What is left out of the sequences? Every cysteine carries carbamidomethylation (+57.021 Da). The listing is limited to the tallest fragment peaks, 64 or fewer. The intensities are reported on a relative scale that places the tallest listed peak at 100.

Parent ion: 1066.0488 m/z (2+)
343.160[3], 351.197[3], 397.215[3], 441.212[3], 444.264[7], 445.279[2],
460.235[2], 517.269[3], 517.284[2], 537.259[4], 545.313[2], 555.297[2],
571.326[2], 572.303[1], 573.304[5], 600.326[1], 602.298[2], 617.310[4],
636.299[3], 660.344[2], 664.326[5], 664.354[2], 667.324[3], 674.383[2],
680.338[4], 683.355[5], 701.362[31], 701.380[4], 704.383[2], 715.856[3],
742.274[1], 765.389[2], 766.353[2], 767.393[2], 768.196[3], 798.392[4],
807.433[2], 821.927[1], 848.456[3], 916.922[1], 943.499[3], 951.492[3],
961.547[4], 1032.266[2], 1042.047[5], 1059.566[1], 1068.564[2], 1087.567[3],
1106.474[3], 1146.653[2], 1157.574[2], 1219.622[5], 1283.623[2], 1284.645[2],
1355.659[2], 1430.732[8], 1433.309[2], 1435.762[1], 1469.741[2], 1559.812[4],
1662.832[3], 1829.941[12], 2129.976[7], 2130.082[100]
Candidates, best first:
1. MVAGLTQPDAGEIAIFGVDAR	90%
Formula: C93H151N25O30S
Calculated monoisotopic mass: 2130.0779 Da
Error: +2.4 ppm
Matched intensity: 27%
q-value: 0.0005
Protein: ABC transporter ATP-binding protein (CCNA_00881, A0A0H3C816)
Position in protein: 52-72
Protein's organism: Caulobacter vibrioides
Precursor neutral mass: 2130.083 Da
Fragment annotation: 343.16: GVDA internal | 445.28: IAIF internal | 517.27: y5 | 545.31: a6 | 555.30: b6-H2O | 573.30: b6 | 664.35: y6 | 683.36: b7-H2O | 701.36: b7 | 715.86: y14 2+ | 848.46: y8 | 961.55: y9 | 1283.62: b13 | 1430.73: y14 | 1829.94: y18

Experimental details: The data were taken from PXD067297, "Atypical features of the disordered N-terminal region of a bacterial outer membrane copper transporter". Sample: Caulobacter vibrioides NA1000. Sample conditions: strain: NA1000; medium: PYE. Digested with trypsin. Recorded on timsTOF Pro.